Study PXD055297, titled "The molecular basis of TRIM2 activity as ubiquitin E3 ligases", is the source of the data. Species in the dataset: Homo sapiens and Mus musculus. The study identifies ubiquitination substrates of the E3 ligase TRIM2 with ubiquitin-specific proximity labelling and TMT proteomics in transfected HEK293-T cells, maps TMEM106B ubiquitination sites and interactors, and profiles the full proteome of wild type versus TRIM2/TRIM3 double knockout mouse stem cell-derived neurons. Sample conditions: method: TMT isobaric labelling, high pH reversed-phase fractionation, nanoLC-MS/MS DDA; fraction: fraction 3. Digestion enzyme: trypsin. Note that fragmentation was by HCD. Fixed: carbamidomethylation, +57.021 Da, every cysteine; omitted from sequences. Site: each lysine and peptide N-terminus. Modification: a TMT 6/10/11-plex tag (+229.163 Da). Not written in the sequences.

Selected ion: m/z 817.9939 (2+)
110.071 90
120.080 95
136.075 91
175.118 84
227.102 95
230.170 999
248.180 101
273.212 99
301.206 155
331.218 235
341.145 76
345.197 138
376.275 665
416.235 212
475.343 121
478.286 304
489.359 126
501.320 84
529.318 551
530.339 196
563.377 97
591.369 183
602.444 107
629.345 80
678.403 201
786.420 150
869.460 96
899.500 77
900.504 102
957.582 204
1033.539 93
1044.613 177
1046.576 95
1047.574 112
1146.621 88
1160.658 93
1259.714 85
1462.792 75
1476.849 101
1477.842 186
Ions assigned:
| m/z | ion |
|---|---|
| 120.08 | immonium F |
| 230.17 | intact tag |
| 331.22 | b1 |
| 376.28 | y1 |
| 478.29 | b2 |
| 489.36 | y2 |
| 563.38 | a3 |
| 591.37 | b3 |
| 602.44 | y3 |
| 678.40 | b4 |
| 957.58 | y6 |
| 1033.54 | b7 |
| 1044.61 | y7 |
| 1146.62 | b8 |
| 1259.71 | b9 |
Candidate: TFISPEELIK, probability 0.99
Mods: only the fixed ones
Elemental formula: C71[13C]8H129N13[15N]2O21
Precursor error: +2.2 ppm
Bond coverage: 7 of 9
Residues whose order the peaks leave open: P5-E7